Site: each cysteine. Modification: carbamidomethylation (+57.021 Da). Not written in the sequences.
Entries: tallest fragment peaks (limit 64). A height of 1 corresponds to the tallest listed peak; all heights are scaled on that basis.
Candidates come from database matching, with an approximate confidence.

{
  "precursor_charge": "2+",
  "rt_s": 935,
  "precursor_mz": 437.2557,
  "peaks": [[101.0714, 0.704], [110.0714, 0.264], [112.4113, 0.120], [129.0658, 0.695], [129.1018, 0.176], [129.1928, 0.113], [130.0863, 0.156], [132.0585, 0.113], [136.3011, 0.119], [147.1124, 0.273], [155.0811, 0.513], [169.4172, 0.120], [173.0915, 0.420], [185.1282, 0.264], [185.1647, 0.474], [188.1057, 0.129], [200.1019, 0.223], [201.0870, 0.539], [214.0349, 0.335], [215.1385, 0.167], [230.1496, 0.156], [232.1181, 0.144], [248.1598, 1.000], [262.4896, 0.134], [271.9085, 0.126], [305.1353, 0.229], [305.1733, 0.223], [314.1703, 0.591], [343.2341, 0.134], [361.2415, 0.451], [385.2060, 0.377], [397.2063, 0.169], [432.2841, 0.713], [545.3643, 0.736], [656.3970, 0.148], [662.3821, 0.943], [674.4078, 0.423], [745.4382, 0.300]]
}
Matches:
1. GAAELALTK 99%
Modified residues: none
Elemental formula: C38H68N10O13
Error: +0.1 ppm
Share of listed intensity explained: 67%
Species: Gasterosteus aculeatus
Precursor neutral mass: 872.497 Da
Stretches of unproven order: G1-A2
Ion assignments:
m/z 248.1598: y2
m/z 545.3643: y5
m/z 432.2841: y4
m/z 101.0714: a2
m/z 129.0658: b2
m/z 314.1703: int. AEL
m/z 201.0870: int. AE
m/z 361.2415: y3
m/z 674.4078: y6
m/z 173.0915: int. AE-CO
m/z 385.2060: int. AAEL
m/z 745.4382: y7
m/z 147.1124: y1
m/z 185.1282: int. LA
m/z 200.1019: b3
m/z 129.1018: y1-H2O
m/z 215.1385: int. LT
m/z 230.1496: y2-H2O
m/z 130.0863: y1-NH3
m/z 656.3970: y6-H2O
m/z 343.2341: y3-H2O

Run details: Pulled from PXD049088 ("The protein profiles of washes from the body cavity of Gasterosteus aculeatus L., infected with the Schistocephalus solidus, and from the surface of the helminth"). Species listed for the study: Gasterosteus aculeatus and Schistocephalus solidus. Sample conditions: setting: wild-caught, freshwater lake. For digestion, trypsin was used. Source instrument: Q Exactive HF-X.